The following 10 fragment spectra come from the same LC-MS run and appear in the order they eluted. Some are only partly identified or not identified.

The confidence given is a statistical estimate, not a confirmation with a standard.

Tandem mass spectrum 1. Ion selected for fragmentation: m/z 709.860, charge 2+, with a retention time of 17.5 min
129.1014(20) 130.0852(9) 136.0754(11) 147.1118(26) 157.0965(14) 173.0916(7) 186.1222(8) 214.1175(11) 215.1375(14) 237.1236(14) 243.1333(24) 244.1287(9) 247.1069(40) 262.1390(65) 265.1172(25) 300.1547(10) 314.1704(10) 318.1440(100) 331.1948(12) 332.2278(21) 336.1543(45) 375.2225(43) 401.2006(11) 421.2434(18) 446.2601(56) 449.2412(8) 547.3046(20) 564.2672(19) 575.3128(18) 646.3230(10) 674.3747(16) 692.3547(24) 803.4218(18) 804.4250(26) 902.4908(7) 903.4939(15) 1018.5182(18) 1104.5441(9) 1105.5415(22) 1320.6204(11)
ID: VGGTSDVEVNEK[Carbamidomethyl]K
Reliability: more likely than not
Fragment ions: 147.1118 -> y1; 332.2278 -> y2; 129.1014 -> a2; 575.3128 -> y4; 803.4218 -> y6; 674.3747 -> y5; 157.0965 -> b2; 214.1175 -> b3; 1104.5441 -> y9; 130.0852 -> y1-NH3; 186.1222 -> a3; 902.4908 -> y7

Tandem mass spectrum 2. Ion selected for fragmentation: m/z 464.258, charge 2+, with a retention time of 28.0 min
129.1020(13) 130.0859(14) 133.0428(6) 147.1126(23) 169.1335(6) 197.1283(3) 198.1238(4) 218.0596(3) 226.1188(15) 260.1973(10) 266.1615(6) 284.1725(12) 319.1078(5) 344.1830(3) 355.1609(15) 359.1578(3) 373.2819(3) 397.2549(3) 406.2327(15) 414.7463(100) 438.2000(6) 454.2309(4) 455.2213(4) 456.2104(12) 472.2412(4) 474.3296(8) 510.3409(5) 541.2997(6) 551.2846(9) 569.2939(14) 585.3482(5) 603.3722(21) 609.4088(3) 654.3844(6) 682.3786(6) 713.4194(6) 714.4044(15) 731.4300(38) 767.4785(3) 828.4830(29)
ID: C[Carbamidomethyl]GTVLIHK
Reliability: almost certain
Modifications: carbamidomethylation on C1 | Cleavages seen: 7 of 7
Fragment ions: 147.1126 -> y1; 130.0859 -> y1-NH3; 129.1020 -> y1-H2O; 284.1725 -> y2; 266.1615 -> y2-H2O; 133.0428 -> a1; 510.3409 -> y4; 319.1078 -> b3; 397.2549 -> y3; 767.4785 -> y7; 218.0596 -> b2; 609.4088 -> y5

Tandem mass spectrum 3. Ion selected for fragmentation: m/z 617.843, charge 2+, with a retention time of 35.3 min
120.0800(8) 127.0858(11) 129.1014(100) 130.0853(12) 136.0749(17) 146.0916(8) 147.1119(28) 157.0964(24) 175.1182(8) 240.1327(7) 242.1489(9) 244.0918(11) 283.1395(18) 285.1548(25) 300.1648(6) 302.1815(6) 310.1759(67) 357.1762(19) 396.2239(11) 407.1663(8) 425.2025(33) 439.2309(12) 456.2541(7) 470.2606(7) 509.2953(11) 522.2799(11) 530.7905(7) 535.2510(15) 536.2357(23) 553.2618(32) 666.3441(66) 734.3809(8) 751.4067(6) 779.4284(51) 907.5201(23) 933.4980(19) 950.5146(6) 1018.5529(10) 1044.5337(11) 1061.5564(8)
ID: GVQK[Carbamyl]ILQDYK
Reliability: highly likely
Modifications: carbamylation on K4 | Cleavages seen: 8 of 9
Fragment ions: 129.1014 -> a2; 310.1759 -> y2; 666.3441 -> y5; 779.4284 -> y6; 425.2025 -> y3; 553.2618 -> y4; 147.1119 -> y1; 285.1548 -> b3; 157.0964 -> b2; 536.2357 -> y4-NH3; 933.4980 -> y7-NH3; 357.1762 -> internal-LQD; 136.0749 -> immonium Y; 535.2510 -> y4-H2O; 130.0853 -> y1-NH3; 439.2309 -> b4-NH3; 244.0918 -> internal-QD; 242.1489 -> internal-LQ; 1061.5564 -> y8-NH3; 530.7905 -> y8-H2O 2+; 456.2541 -> b4; 470.2606 -> internal-ILQD; 300.1648 -> internal-QK[Carbamyl]

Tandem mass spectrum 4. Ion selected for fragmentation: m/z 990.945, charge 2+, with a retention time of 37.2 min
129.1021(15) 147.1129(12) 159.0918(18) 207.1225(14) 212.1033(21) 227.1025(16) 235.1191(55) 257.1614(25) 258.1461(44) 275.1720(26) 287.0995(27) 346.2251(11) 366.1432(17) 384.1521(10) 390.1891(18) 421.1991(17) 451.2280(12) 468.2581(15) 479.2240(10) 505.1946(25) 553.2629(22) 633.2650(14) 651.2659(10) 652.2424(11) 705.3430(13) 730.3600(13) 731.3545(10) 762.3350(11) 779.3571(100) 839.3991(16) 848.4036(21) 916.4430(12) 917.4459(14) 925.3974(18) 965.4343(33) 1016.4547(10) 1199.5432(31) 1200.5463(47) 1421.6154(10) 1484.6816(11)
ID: N[Deamidated]GNPNGGGLPHWPEYDQK
Reliability: more likely than not
Alternative assignments: NGN[Deamidated]PNGGGLPHWPEYDQK - less likely
The doubt is over which residue is modified.
Fragment ions under the best match: 779.3571 -> y6; 235.1191 -> internal-PH; 258.1461 -> y2-NH3; 965.4343 -> y7; 1199.5432 -> y9; 287.0995 -> b3; 275.1720 -> y2; 257.1614 -> y2-H2O; 505.1946 -> internal-PEYD; 553.2629 -> y4; 212.1033 -> internal-NP; 159.0918 -> immonium W; 366.1432 -> b4-H2O; 421.1991 -> internal-PHW; 227.1025 -> internal-PE; 129.1021 -> y1-H2O; 207.1225 -> internal-PH-CO; 147.1129 -> y1; 762.3350 -> y6-NH3; 384.1521 -> b4; 1016.4547 -> b11

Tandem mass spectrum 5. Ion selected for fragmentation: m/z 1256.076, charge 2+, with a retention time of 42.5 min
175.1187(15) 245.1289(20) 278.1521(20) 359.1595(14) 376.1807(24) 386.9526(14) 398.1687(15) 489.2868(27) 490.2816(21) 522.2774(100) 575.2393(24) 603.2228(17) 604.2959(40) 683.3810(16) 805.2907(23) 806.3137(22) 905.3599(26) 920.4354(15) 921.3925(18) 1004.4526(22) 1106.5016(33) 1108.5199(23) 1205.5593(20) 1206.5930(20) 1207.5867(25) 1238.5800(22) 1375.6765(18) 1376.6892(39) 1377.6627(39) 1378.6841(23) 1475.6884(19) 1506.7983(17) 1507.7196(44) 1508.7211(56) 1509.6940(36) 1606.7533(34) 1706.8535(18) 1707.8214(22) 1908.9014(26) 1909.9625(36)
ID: YMNGHSDVVMGLVSVNSDDLNSR with an M+2 precursor
Reliability: more likely than not
Alternative assignments: YMNGHSDVVMGLVSVN[Deamidated]SDDLNSR with an M+1 precursor - less likely
A deamidated peptide is hard to tell from a heavier isotope of the unmodified one.
Fragment ions under the best match: 604.2959 -> y5; 1376.6892 -> y13 isotope; 1106.5016 -> y10; 489.2868 -> y4; 575.2393 -> a5; 805.2907 -> b7; 245.1289 -> y2-NH3; 1205.5593 -> y11; 1375.6765 -> y13; 603.2228 -> b5; 175.1187 -> y1

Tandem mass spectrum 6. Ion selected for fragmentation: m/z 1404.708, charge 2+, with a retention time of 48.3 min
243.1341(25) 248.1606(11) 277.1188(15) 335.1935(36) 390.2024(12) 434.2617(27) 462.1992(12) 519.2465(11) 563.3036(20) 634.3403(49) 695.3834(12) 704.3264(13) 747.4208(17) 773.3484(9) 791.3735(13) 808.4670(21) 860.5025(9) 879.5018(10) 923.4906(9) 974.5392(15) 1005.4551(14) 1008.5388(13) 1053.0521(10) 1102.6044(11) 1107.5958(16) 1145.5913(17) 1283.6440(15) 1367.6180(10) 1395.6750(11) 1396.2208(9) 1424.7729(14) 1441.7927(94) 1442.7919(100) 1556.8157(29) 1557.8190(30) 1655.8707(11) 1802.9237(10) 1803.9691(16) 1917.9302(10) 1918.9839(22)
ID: IEFEGQSVDFVDPN[Deamidated]KQNLIAEVSTK
Reliability: more likely than not
Fragment ions: 1442.7919 -> y13; 634.3403 -> y6; 335.1935 -> y3; 1557.8190 -> y14; 434.2617 -> y4; 243.1341 -> b2; 1918.9839 -> y17; 563.3036 -> y5; 747.4208 -> y7; 1145.5913 -> y21 2+; 1803.9691 -> y16; 1283.6440 -> y23 2+; 277.1188 -> internal-EF; 974.5392 -> y9; 1424.7729 -> y13-H2O; 1005.4551 -> b9; 704.3264 -> b6; 462.1992 -> internal-FEGQ; 390.2024 -> b3; 248.1606 -> y2; 1102.6044 -> y10; 519.2465 -> b4; 1053.0521 -> y19 2+; 773.3484 -> b7-H2O; 860.5025 -> y8

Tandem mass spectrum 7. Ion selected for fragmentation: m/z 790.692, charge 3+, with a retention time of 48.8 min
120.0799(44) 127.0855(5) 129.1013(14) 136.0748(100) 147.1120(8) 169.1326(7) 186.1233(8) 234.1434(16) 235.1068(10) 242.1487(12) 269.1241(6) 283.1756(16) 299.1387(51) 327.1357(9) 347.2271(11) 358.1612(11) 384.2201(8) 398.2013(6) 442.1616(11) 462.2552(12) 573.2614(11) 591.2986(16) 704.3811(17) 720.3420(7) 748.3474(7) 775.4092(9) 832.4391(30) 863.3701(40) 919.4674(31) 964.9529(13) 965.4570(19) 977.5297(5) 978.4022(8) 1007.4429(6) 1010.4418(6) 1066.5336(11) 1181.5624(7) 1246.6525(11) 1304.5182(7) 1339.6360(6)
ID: YYDPK[Carbamidomethyl]TC[Carbamidomethyl]GFDFSGALEDISK
Reliability: more likely than not
Fragment ions: 136.0748 -> immonium Y; 299.1387 -> a2; 120.0799 -> immonium F; 919.4674 -> y9; 832.4391 -> y8; 965.4570 -> y17 2+ isotope; 704.3811 -> y6; 283.1756 -> internal-PK[Carbamidomethyl]; 234.1434 -> y2; 591.2986 -> y5; 129.1013 -> y1-H2O; 964.9529 -> y17 2+; 462.2552 -> y4; 242.1487 -> internal-GAL; 442.1616 -> b3; 358.1612 -> internal-LED; 1066.5336 -> y10; 347.2271 -> y3; 235.1068 -> internal-FS; 775.4092 -> y7; 327.1357 -> b2; 147.1120 -> y1; 384.2201 -> internal-PK[Carbamidomethyl]T; 1181.5624 -> y11; 1304.5182 -> b10; 398.2013 -> internal-DPK[Carbamidomethyl]

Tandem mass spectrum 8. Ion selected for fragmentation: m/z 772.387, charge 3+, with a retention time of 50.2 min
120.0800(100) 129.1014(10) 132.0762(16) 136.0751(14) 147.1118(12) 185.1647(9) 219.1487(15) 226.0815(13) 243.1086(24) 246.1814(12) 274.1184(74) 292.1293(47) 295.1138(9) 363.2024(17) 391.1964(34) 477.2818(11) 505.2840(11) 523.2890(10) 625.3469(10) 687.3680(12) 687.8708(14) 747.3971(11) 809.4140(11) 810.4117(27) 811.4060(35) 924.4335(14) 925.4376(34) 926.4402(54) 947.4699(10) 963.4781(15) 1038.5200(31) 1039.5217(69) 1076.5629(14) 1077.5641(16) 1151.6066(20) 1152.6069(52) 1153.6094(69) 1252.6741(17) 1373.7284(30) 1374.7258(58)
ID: NQAGYFM[Oxidation]LPTVITDIKDESR with an M+1 precursor
Reliability: highly likely
Modifications: oxidation on M7 | Cleavages seen: 6 of 19
Fragment ions: 120.0800 -> immonium F; 1374.7258 -> y12 isotope; 292.1293 -> internal-AGY; 391.1964 -> y3; 1373.7284 -> y12; 243.1086 -> b2; 1077.5641 -> y9 isotope; 963.4781 -> y8; 136.0751 -> immonium Y; 687.8708 -> y12 2+ isotope; 1076.5629 -> y9; 226.0815 -> b2-NH3; 687.3680 -> y12 2+; 747.3971 -> y6

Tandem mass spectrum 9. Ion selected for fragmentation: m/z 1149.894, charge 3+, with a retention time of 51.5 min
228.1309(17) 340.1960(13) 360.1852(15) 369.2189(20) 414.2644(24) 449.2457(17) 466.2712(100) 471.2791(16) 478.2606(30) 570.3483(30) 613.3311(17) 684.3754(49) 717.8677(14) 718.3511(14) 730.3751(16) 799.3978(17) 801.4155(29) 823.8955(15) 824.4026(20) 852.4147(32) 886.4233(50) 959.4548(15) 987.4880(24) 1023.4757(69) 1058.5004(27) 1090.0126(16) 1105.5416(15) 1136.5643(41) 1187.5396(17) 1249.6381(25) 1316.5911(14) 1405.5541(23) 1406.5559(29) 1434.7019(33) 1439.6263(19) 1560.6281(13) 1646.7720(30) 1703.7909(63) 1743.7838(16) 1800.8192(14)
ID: KGATLVC[Carbamidomethyl]AWAEEGADALGPDGQLLHSDAFPPPR with an M+1 precursor
Reliability: more likely than not
Alternative assignments: KGATLVC[Carbamidomethyl]AWAEEGADALGPDGQ[Deamidated]LLHSDAFPPPR - less likely
A deamidated peptide is hard to tell from a heavier isotope of the unmodified one.
Fragment ions under the best match: 466.2712 -> y4; 1023.4757 -> y9; 886.4233 -> y8; 684.3754 -> y6; 1136.5643 -> y10; 852.4147 -> y16 2+; 570.3483 -> b6; 801.4155 -> b8; 987.4880 -> b9; 369.2189 -> y3; 613.3311 -> y5; 449.2457 -> y4-NH3; 799.3978 -> y7; 730.3751 -> b7; 1800.8192 -> b18; 717.8677 -> y13 2+; 340.1960 -> b4-H2O

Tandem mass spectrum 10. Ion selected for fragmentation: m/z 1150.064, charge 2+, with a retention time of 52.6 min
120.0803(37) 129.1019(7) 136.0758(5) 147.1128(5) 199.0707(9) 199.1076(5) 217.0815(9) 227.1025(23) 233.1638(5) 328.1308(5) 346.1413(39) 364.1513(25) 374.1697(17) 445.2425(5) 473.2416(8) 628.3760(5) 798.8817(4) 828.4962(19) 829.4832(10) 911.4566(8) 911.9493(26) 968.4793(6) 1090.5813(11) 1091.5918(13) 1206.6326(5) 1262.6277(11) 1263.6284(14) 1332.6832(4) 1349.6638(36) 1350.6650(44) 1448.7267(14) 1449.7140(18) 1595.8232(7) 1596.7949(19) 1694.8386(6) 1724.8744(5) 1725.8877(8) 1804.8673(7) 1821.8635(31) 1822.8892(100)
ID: ESFLPEFVSGDFDSIRPEVK with an M+1 precursor
Reliability: highly likely
Modifications: none | Cleavages seen: 12 of 19
Fragment ions: 1350.6650 -> y12 isotope; 346.1413 -> b3-H2O; 120.0803 -> immonium F; 1349.6638 -> y12; 364.1513 -> b3; 828.4962 -> y7; 374.1697 -> internal-PEF; 1448.7267 -> y13; 1263.6284 -> y11 isotope; 1091.5918 -> y9 isotope; 1262.6277 -> y11; 1090.5813 -> y9; 217.0815 -> b2; 199.0707 -> b2-H2O; 1725.8877 -> y15 isotope; 911.4566 -> y16 2+; 473.2416 -> internal-PEFV; 129.1019 -> y1-H2O; 1595.8232 -> y14; 1804.8673 -> y16-NH3; 1724.8744 -> y15; 628.3760 -> y5; 445.2425 -> internal-SFLP; 147.1128 -> y1

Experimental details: Species: Mus musculus. The study asks how amino acids regulate ammonia removal and shows that SIRT4 removes lysine carbamylation from ornithine transcarbamylase (OTC K307) to inactivate it. These two runs are carbamyl-lysine-enriched peptide analyses of mouse liver, used to screen for carbamylated proteins. Experimental condition: material: liver; extract: carbamyl-lysine peptide immunoenrichment. Enzyme: trypsin. The mass spectrometer used was Orbitrap Fusion Lumos, with HCD as the fragmentation method.